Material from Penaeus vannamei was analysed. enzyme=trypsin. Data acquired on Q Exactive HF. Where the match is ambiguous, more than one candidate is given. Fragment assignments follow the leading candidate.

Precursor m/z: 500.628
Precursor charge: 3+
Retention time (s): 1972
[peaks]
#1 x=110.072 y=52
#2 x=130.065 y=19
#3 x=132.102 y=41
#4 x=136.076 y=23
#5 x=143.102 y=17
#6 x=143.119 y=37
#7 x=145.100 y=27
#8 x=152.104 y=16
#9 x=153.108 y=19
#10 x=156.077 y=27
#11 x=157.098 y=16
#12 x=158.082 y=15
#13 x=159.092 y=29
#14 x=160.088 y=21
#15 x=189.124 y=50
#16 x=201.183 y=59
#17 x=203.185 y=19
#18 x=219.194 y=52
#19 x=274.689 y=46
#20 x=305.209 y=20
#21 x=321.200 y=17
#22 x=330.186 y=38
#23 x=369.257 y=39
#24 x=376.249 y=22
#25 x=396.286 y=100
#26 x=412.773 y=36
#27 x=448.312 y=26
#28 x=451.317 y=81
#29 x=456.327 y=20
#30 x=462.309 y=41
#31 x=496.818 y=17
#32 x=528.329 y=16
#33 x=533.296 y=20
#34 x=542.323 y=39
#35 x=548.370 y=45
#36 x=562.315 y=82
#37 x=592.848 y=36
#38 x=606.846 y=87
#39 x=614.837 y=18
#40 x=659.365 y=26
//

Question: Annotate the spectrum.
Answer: y1 +L at 132.102; y2 +G at 189.124; b1++ +(itraq8)-K(itraq8) at 369.257; b2++ +S at 412.773; b3++ +V at 462.309; b4++ +C(cam) at 542.323; b5++ +E at 606.846

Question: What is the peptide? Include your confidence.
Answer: (itraq8)-K(itraq8)SVC(cam)EVGL
Confidence: 0.99
Next best: none found

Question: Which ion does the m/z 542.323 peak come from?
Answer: The ion b4++ accounts for m/z 542.323: the first 4 residues (KSVC), charge 2+.

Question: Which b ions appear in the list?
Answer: b1, b2, b3, b4 and b5.

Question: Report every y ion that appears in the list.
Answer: y1 and y2.

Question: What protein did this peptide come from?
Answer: C-type lectin (C7M84_002444, A0A3R7MK47), residues 382 to 389.